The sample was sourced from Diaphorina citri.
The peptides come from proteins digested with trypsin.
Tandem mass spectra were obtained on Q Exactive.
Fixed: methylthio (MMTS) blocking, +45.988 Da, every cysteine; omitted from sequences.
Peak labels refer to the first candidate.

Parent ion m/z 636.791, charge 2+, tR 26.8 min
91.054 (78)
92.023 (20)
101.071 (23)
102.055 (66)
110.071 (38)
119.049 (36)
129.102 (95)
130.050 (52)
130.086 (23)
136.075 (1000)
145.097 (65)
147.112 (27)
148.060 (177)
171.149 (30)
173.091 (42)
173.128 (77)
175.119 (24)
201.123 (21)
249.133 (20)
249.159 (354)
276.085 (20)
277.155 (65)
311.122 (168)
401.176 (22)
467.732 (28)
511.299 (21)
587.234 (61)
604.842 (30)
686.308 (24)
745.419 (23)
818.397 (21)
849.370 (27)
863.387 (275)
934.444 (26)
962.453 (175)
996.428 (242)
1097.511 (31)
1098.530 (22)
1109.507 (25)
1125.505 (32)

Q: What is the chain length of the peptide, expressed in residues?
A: 10 residues.

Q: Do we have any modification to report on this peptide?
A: None to report.

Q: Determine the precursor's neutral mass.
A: 1271.567 Da, where the mass equals 2 times (m/z − 1.00728).

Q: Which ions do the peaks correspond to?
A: 148.060 = y1; 311.122 = y2; 996.428 = y8; 1109.507 = y9; 277.155 = b2; 863.387 = b7; 962.453 = b8; 130.050 = y1-H2O; 249.159 = a2; 401.176 = internal-DRE; 102.055 = imm. E; 136.075 = imm. Y

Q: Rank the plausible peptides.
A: YIADREDVYE, very strong

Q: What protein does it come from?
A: Acyl carrier protein (LOC103524065, A0A1S3DTN0), residues 82 to 91.

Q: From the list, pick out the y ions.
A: y1, y2, y8 and y9.